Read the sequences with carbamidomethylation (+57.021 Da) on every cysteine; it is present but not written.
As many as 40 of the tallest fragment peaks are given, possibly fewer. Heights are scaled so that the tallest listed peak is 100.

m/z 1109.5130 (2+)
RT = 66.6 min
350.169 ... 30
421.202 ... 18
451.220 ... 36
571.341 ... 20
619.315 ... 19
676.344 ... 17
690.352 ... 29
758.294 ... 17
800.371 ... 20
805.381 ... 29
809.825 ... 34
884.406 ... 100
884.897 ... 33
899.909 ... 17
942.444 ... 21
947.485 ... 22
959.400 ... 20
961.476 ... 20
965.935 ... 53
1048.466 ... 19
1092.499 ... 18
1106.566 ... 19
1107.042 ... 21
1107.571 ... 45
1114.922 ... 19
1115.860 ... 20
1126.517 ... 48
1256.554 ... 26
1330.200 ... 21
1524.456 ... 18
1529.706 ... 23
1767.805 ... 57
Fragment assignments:
884.406: y17(2+)
1767.805: y17
965.935: y18(2+)
1126.517: y10
451.220: b4
805.381: b8
690.352: b7
800.371: y15(2+)
961.476: b10
619.315: b6
1092.499: b11
Candidate peptides:
1) SSLYPAAN(deam)GVMPGFTDFSMPK [0.90]
PTMs: deamidation on N8
Monoisotopic mass: 2217.0122 Da
Matched intensity: 47%
Bond coverage: 7 of 20
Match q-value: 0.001
Observed mass: 2217.011 Da
Order not fixed by the main ion series: S1-L3, P5-A6, G9-V10, P12-K21

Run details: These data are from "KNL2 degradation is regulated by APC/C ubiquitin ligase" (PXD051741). Sample organism: Arabidopsis thaliana. The protease used was trypsin. Which instrument? maXis.